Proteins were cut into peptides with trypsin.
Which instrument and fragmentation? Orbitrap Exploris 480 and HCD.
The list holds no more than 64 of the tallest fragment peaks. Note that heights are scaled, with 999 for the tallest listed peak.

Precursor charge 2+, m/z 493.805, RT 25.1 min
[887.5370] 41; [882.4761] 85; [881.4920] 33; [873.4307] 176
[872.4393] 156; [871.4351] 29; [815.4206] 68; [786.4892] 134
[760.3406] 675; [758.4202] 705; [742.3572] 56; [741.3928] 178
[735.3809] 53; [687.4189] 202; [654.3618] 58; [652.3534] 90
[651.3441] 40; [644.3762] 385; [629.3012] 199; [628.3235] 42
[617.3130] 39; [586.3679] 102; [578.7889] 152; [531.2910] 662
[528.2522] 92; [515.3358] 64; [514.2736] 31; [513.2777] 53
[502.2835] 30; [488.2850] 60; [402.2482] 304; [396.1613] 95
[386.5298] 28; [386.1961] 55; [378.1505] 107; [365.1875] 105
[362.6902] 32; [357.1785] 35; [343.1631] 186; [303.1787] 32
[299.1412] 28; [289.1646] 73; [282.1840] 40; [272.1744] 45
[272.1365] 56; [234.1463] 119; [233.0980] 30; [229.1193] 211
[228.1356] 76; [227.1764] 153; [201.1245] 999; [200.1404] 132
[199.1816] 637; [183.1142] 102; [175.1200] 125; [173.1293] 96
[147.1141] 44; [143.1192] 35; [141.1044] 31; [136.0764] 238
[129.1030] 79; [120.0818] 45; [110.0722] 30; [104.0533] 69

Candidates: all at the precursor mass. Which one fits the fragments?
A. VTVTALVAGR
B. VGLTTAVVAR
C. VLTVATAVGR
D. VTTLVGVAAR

A, that is, VTVTALVAGR. Ion types: b and y; matched: 9 for A, 3 for B, 3 for C and 4 for D.

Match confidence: high, 99%
Ions assigned: 201.1245 = b2, 402.2482 = y4, 687.4189 = y7, 786.4892 = y8, 175.1200 = y1, 586.3679 = y6, 183.1142 = b2-H2O, 173.1293 = a2, 228.1356 = internal VAG, 515.3358 = y5, 887.5370 = y9, 282.1840 = b3-H2O, 303.1787 = y3
Likely co-fragmented peptide: DLNIEINR/2 at m/z 493.77, with 229.1193 = b2, 289.1646 = y2, 343.1631 = b3, 531.2910 = y4, 644.3762 = y5, 758.4202 = y6